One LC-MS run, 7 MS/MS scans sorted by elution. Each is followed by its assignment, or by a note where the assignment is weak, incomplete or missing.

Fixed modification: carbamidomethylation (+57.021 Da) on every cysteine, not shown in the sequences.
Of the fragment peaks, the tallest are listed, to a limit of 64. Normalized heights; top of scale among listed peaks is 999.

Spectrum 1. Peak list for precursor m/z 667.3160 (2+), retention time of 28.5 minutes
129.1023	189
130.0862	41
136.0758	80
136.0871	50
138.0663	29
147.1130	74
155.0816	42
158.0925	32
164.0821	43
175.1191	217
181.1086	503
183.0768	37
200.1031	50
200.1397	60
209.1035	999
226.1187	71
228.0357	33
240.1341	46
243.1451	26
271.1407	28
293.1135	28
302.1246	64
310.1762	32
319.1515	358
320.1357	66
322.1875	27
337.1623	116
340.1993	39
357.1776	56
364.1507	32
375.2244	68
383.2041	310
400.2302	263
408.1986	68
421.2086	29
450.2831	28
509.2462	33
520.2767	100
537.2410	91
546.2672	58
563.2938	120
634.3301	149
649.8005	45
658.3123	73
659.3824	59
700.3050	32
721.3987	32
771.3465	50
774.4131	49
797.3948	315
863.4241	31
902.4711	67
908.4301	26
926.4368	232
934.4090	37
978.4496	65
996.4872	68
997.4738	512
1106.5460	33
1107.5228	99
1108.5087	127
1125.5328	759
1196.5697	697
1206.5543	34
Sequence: HAQAQ[Deamidated]YAYPGAR [99%]
Modified residues: deamidation on Q5
Monoisotopic mass: 1332.6211 Da
Precursor neutral mass: 1332.617 Da
Stretches of unproven order: P9-A11
Explained peaks: y1 (175.1191), y4 (400.2302), y5 (563.2938), y6 (634.3301), y7 (797.3948), y8 (926.4368), y9 (997.4738), y10 (1125.5328), y11 (1196.5697), b2 (209.1035), b3 (337.1623), b4 (408.1986), b5 (537.2410), b6 (700.3050), b7 (771.3465), b8 (934.4090), y1-NH3 (158.0925), y4-NH3 (383.2041), y5-NH3 (546.2672), y10-NH3 (1108.5087), b3-H2O (319.1515), b3-NH3 (320.1357), a2 (181.1086), a5 (509.2462), p-H2O(2+) (658.3123), internal PG (155.0816), internal AQ (200.1031), internal PGA (226.1187), internal AQA (271.1407), internal Q[Deamidated]Y (293.1135), internal AQ[Deamidated]Y (364.1507), Y immonium (136.0758)

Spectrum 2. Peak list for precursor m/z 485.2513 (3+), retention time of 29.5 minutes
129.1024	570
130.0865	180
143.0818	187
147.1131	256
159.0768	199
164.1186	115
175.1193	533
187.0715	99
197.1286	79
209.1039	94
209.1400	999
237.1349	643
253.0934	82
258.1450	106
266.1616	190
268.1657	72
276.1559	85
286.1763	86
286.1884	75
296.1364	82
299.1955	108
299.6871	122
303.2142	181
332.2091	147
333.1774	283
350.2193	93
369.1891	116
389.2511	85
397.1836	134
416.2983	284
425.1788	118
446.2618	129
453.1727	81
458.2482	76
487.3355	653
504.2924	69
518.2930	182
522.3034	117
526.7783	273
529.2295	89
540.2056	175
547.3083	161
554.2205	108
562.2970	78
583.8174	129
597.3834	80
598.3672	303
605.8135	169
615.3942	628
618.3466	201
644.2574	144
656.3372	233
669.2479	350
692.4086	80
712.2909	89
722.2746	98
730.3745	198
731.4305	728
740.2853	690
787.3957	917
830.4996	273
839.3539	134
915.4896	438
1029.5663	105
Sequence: [Carbamyl]-VTSAHKGPDETLR [99%]
Modified residues: carbamylation on the N-terminus
Monoisotopic mass: 1452.7321 Da
Precursor neutral mass: 1452.732 Da
Stretches of unproven order: P8-D9, T11-L12
Explained peaks: y1 (175.1193), y3 (389.2511), y4 (518.2930), y6 (730.3745), y7 (787.3957), y8 (915.4896), y8(2+) (458.2482), y9(2+) (526.7783), y10(2+) (562.2970), y11(2+) (605.8135), y12(2+) (656.3372), b1 (143.0818), internal SAH (296.1364), internal TSAH (397.1836)
Further peaks fit a co-eluting peptide: DATHDEAVQALKR [z=3] - b2 (187.0715), y2 (303.2142), y3 (416.2983), b4 (425.1788), y4 (487.3355), b5 (540.2056), y5 (615.3942), b6 (669.2479), b7 (740.2853), b8 (839.3539), y9 (1029.5663)

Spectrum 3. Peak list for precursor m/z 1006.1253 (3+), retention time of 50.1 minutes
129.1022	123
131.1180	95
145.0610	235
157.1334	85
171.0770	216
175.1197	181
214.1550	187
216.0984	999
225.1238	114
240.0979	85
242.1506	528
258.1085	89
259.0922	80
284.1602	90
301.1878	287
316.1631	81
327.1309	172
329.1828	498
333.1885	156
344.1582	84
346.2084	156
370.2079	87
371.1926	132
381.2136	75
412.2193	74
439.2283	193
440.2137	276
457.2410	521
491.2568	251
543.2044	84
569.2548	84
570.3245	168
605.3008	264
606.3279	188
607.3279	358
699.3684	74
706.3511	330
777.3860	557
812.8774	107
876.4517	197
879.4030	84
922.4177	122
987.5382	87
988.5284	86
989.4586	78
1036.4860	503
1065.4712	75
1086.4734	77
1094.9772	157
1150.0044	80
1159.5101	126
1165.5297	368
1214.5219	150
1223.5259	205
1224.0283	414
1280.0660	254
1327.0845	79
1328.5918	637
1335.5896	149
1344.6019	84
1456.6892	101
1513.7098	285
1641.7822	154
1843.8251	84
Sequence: SGALQIESSEESDQGK[Acetyl]YECVATNSAGTR [50%]; alternatively [Acetyl]-SGALQIESSEESDQGKYECVATNSAGTR [45%]
Precursor neutral mass: 3015.354 Da
Explained peaks (top candidate): y1 (175.1197), y3 (333.1885), y5 (491.2568), y6 (605.3008), y7 (706.3511), y8 (777.3860), y9 (876.4517), y10 (1036.4860), y11 (1165.5297), y12 (1328.5918), y22(2+) (1224.0283), y24(2+) (1344.6019), b2 (145.0610), b3 (216.0984), b4 (329.1828), b5 (457.2410), b6 (570.3245), b7 (699.3684), y3-NH3 (316.1631), y24-H2O(2+) (1335.5896), b5-H2O (439.2283), b5-NH3 (440.2137), a4 (301.1878), internal LQ-CO (214.1550), internal LQ (242.1506), internal EE (259.0922), internal GALQ (370.2079), internal QIE (371.1926)

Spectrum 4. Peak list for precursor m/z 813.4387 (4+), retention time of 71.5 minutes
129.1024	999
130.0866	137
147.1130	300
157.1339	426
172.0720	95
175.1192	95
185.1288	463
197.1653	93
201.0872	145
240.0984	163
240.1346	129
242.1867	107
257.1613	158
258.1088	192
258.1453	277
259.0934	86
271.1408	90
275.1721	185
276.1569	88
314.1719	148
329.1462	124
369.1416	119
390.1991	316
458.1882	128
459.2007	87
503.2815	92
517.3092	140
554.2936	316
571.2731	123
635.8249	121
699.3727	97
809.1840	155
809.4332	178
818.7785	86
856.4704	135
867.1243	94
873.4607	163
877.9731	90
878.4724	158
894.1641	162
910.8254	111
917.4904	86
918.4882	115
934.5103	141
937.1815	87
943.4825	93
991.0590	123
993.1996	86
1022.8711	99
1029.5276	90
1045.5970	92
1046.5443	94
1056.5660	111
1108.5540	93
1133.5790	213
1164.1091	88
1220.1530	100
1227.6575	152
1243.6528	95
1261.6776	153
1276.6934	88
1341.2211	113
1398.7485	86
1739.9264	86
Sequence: LAEQELIETSERVQLLHSQ[Deamidated]NTSLINQKK [80%]; alternatively LAEQELIETSERVQLLHSQN[Deamidated]TSLINQKK [5%]
Precursor neutral mass: 3249.726 Da
Explained peaks (top candidate): y1 (147.1130), y4 (517.3092), y9 (1045.5970), y11 (1261.6776), y12 (1398.7485), y21(2+) (1227.6575), y21(3+) (818.7785), y22(3+) (856.4704), y23(3+) (894.1641), y24(3+) (937.1815), y26(3+) (1022.8711), y27(3+) (1046.5443), b2 (185.1288), b3 (314.1719), b5 (571.2731), b15 (1739.9264), y1-H2O (129.1024), y1-NH3 (130.0866), y11-H2O (1243.6528), b16-NH3(2+) (918.4882), a2 (157.1339), p-NH3(4+) (809.1840), internal AEQ (329.1462), internal AEQE (458.1882), p-NH3(4+) isotope (809.4332)

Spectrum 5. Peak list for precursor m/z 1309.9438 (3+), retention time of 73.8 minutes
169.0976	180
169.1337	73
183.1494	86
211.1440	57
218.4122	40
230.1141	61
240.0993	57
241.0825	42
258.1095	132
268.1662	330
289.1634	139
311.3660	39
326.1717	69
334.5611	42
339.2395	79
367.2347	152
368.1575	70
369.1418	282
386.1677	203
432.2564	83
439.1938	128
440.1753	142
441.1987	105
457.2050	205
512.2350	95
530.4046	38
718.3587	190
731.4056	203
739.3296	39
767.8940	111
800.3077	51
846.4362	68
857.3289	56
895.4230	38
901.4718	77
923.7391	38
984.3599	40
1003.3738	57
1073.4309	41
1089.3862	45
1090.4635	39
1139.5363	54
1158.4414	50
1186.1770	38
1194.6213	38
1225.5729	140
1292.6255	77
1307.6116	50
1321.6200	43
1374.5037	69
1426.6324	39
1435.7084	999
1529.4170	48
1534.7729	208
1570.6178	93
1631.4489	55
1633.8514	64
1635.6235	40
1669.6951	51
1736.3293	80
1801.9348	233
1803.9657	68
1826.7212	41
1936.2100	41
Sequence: QEQAPVEDAGPTGANEDDSDVPAVVPLSEYDAVEREK with an M+1 precursor [85%]; alternatively QEQAPVEDAGPTGAN[Deamidated]EDDSDVPAVVPLSEYDAVEREK [5%]
Modified residues: none
Monoisotopic mass: 3925.7977 Da
Precursor neutral mass: 3926.810 Da (M+1 peak)
Stretches of unproven order: Q1-E2, P5-V21, P22-A23, P26-L27, S28-Y30, A32-E34, R35-K37
Explained peaks (top candidate): y3 (432.2564), y6 (731.4056), y7 (846.4362), y10 (1225.5729), y12 (1435.7084), y12(2+) (718.3587), y13 (1534.7729), y13(2+) (767.8940), y14 (1633.8514), y16 (1801.9348), y16(2+) (901.4718), b2 (258.1095), b3 (386.1677), b4 (457.2050), y11-NH3 (1321.6200), b2-H2O (240.0993), b2-NH3 (241.0825), b3-H2O (368.1575), b3-NH3 (369.1418), b4-H2O (439.1938), b4-NH3 (440.1753), a2 (230.1141), internal AP (169.0976), internal PL-CO (183.1494), internal PL (211.1440), internal APV (268.1662), internal PVE (326.1717), internal VPAV (367.2347), internal PVED (441.1987), internal PVEDA (512.2350)

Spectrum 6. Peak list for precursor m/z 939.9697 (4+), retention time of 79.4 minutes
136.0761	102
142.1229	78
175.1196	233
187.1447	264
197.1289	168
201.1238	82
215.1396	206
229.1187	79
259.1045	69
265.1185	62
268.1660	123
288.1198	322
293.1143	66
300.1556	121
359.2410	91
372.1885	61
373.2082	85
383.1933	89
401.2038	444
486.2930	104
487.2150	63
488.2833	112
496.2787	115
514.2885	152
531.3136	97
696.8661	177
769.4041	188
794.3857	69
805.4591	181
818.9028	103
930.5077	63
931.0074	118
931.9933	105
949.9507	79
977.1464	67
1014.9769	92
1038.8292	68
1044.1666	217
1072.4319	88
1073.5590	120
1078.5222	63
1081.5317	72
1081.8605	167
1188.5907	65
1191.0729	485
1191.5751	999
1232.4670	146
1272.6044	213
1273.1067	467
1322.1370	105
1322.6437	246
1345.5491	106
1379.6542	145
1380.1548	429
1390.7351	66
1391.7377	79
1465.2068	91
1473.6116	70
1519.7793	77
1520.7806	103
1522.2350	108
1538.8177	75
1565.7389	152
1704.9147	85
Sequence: ITADLLSN[Deamidated]GIDVYPQKEFDEDSEDRLVNEKFR [55%]; alternatively ITADLLSNGIDVYPQKEFDEDSEDRLVNEKFR with an M+1 precursor [35%]
Precursor neutral mass: 3755.850 Da
Explained peaks (top candidate): y1 (175.1196), y8(2+) (531.3136), y11(2+) (696.8661), y13(2+) (818.9028), y15(2+) (949.9507), y17(2+) (1078.5222), y19(2+) (1191.0729), y19(3+) (794.3857), y20(2+) (1272.6044), y21(2+) (1322.1370), y22(2+) (1379.6542), y25(2+) (1522.2350), y26(2+) (1565.7389), y26(3+) (1044.1666), y27(3+) (1081.8605), b2 (215.1396), b4 (401.2038), b5 (514.2885), b2-H2O (197.1289), b3-H2O (268.1660), b4-H2O (383.1933), b5-H2O (496.2787), a2 (187.1447), a4 (373.2082), a5 (486.2930), internal LS (201.1238), internal DL (229.1187), internal TAD (288.1198), internal ADL (300.1556), internal NEK (372.1885), Y immonium (136.0761), y19(2+) isotope (1191.5751), y20(2+) isotope (1273.1067), y21(2+) isotope (1322.6437), y22(2+) isotope (1380.1548)

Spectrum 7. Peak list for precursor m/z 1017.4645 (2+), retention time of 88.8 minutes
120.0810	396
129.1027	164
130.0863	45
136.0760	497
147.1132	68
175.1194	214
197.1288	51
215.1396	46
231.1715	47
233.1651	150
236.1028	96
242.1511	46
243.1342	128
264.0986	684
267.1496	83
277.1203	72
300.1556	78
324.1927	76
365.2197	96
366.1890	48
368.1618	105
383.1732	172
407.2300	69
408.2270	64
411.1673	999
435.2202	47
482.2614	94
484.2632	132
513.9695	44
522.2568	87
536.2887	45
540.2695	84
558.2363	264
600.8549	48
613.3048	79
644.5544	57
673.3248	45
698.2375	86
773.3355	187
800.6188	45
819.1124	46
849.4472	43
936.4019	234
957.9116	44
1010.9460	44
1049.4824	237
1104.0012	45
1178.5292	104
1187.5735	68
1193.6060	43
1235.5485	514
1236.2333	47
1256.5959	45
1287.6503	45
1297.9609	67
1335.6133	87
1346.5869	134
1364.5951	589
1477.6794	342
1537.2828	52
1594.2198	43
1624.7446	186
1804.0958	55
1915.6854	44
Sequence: [Acetyl]-GYFFIEGELYCETHAR [90%]
Modified residues: acetylation on the N-terminus
Monoisotopic mass: 2032.8989 Da
Precursor neutral mass: 2032.914 Da
Stretches of unproven order: G1-F3, T13-A15
Explained peaks: y1 (175.1194), y4 (484.2632), y5 (613.3048), y6 (773.3355), y7 (936.4019), y8 (1049.4824), y9 (1178.5292), y10 (1235.5485), y11 (1364.5951), y12 (1477.6794), y13 (1624.7446), y3-NH3 (366.1890), y11-H2O (1346.5869), internal IE-CO (215.1396), internal IE (243.1342), internal IEG (300.1556), internal FFI (408.2270), F immonium (120.0810), Y immonium (136.0760)

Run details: Sample source (organism): Homo sapiens. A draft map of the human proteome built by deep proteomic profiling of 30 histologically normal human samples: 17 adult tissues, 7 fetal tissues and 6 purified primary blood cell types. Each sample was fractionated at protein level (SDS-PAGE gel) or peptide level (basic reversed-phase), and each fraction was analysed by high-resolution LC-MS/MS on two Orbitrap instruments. Experimental condition: clinical group: histologically normal; time: fetal; material: heart; extract: basic reversed-phase peptide fractionation; method: basic reversed-phase fractionation, LTQ Orbitrap Elite; fraction: 05. The digest was prepared with trypsin. Fragmented by HCD.